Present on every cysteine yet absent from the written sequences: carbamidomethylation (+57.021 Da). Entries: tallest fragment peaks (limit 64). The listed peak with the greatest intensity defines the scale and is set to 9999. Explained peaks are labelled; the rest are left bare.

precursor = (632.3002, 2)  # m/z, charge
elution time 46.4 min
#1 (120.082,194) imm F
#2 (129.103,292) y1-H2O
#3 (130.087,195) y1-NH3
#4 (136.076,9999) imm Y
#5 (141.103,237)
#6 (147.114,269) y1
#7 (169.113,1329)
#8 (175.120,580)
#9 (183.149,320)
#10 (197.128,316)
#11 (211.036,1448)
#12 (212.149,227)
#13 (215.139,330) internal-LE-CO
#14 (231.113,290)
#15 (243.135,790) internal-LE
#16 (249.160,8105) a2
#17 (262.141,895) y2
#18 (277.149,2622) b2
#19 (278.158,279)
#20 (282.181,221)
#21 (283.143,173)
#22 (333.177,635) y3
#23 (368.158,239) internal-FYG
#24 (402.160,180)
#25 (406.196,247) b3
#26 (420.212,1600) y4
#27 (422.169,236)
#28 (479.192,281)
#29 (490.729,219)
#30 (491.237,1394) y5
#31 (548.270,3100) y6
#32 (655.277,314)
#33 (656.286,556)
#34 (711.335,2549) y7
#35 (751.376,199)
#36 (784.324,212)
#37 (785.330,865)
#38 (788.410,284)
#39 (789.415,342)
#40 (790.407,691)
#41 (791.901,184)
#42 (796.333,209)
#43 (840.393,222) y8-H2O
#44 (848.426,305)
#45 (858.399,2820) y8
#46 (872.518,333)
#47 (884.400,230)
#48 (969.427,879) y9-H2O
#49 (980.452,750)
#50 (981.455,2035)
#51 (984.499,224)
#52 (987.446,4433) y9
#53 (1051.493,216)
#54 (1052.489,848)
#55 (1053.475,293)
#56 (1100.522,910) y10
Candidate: YLEFYGASADK
Posterior probability: 99%
Mass error: +3.1 ppm
Bonds covered: 10 of 10
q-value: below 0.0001
Precursor neutral mass: 1262.586 Da
Residues whose order the peaks leave open: none

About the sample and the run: Derived from Brucella abortus. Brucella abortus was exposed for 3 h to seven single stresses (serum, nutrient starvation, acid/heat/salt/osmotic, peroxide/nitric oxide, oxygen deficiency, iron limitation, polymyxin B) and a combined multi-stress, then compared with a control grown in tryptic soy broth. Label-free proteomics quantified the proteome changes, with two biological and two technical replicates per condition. The sample: strain: 104-M; material: cells. The digest was prepared with trypsin. Run on Q Exactive.